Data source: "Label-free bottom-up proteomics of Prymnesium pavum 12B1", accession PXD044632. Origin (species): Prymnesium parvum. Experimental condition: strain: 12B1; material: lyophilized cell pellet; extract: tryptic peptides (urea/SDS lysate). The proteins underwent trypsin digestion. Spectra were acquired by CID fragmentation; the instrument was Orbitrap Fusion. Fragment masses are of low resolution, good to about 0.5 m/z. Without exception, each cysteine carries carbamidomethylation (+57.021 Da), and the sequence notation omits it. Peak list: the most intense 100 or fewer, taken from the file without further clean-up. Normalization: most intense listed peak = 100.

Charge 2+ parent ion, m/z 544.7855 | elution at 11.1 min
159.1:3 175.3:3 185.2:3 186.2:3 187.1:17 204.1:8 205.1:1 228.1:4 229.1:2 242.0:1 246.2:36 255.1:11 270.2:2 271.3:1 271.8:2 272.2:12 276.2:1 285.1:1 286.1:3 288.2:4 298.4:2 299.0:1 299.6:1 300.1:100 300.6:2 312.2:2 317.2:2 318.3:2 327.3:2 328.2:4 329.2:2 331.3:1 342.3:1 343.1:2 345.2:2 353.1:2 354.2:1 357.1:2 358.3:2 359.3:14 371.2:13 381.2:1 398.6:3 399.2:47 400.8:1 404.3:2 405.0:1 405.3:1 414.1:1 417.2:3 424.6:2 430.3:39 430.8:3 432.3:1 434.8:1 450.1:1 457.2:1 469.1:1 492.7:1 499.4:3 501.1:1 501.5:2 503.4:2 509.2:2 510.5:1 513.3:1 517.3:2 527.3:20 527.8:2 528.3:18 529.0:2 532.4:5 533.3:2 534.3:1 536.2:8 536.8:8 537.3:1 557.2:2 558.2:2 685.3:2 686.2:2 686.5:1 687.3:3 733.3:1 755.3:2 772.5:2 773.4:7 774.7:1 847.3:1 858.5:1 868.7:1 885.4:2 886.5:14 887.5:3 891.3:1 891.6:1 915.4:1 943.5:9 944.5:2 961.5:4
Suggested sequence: RAEAEGASLGK (0.98)
Matched intensity: 27%
Bonds covered: 5 of 10
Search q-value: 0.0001
Taxon: Prymnesium parvum
Residues the ladder does not order: R1-A2, E3-E5, G6-A7, G10-K11
Identified fragments: 186.2 [y2-H2O]; 187.1 [y2-NH3]; 204.1 [y2]; 228.1 [b2]; 300.1 [y3-NH3]; 317.2 [y3]; 404.3 [y4]; 532.4 [y6]; 557.2 [b5]; 685.3 [b7]; 755.3 [b8-NH3]